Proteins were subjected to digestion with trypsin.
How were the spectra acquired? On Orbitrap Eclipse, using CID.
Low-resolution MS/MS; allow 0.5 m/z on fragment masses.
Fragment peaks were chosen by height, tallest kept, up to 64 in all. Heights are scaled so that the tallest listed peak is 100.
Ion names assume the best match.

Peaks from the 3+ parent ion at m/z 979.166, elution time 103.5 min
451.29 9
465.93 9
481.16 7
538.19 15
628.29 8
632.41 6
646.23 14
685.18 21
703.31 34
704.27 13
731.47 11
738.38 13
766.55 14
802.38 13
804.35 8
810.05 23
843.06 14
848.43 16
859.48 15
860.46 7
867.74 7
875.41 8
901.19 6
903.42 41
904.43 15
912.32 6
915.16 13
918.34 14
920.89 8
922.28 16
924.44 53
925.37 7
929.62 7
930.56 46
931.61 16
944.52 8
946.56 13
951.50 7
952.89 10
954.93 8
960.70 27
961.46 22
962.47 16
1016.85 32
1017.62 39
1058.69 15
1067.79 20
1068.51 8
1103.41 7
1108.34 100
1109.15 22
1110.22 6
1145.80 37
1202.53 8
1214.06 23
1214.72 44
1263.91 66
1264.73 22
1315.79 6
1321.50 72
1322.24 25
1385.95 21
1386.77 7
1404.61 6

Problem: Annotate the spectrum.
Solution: 646.23: y5, 703.31: y6 +G, 802.38: y7 +V, 903.42: y8 +T, 1202.53: y10 +WL, 1404.61: y12 +SD, 954.93: y16++, 1103.41: y19++ +QAP, 632.41: b3 +[TMTpro]-AQQ, 731.47: b4 +V, 859.48: b5 +Q, 930.56: b6 +A, 766.55: b11++, 810.05: b12++ +S, 867.74: b13++ +D, 960.70: b14++ +W, 1067.79: b16++ +LT, 1145.80: b18++ +VG, 1214.06: b19++ +H, 1263.91: b20++ +V, 1321.50: b21++ +D, 1385.95: b22++ +E, 951.50: b14-H2O++, 1058.69: b16-H2O++, 1108.34: b17-H2O++, 628.29: y5-H2O or b9++, 685.18: b10++ or y6-H2O, 1016.85: b15++ or y9, 704.27: y6 isotope, 860.46: b5 isotope, 904.43: y8 isotope, 931.61: b6 isotope

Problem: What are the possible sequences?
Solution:
#1 [TMTpro]-AQQVQAPVELYSDWLTVGHVDEF (0.99)

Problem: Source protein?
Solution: Protein-arginine deiminase type-2 (PADI2, Q9Y2J8), residues 453 to 475.

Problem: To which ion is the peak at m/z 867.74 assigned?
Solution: m/z 867.74 is labelled b13++, which refers to the first 13 residues (AQQVQAPVELYSD), charge 2+.

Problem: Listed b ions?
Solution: b3, b4, b5, b6, b11, b12, b13, b14, b16, b18, b19, b20, b21 and b22.

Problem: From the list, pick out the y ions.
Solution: y5, y6, y7, y8, y10, y12, y16 and y19.